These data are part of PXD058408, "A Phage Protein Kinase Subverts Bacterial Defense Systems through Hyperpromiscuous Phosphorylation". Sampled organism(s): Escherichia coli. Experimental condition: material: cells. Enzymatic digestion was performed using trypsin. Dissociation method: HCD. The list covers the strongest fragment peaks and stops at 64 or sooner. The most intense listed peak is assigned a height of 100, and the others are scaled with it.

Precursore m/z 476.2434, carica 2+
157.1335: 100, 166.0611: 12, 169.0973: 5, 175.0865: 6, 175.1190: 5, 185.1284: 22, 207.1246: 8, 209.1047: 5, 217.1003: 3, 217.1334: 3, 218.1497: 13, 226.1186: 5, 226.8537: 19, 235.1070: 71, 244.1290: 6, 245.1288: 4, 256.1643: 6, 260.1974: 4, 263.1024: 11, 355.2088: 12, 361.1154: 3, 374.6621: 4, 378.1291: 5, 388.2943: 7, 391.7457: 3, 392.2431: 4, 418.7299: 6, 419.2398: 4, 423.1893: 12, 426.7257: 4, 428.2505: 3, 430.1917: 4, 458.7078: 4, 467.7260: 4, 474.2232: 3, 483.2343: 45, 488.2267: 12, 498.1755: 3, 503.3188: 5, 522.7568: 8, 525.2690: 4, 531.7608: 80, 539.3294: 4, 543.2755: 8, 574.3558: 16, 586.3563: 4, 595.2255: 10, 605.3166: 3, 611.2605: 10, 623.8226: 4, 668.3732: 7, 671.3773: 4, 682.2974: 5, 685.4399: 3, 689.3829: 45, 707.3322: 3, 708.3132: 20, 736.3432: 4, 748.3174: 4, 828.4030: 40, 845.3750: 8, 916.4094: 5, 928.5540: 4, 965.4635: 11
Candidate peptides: {"DFDADKLK": 0.99}
Formula: C42H66N10O15 | Error: +1.4 ppm | Explained intensity: 24% | From protein: Large ribosomal subunit protein uL1 (rplA, P0A7L2) | Position in protein: 179-186 | Neutral mass: 950.472 Da | Residues whose order the peaks leave open: L7-K8
Interpreted peaks:
- a2, 235.1070
- y6, 689.3829
- y5, 574.3558
- b2, 263.1024
- y3, 388.2943
- y7^2+, 418.7299
- b3, 378.1291
- y4, 503.3188
- int. DADK, 430.1917
- y6-18, 671.3773
- y2, 260.1974
- precursor-17^2+, 467.7260
- int. ADKL, 428.2505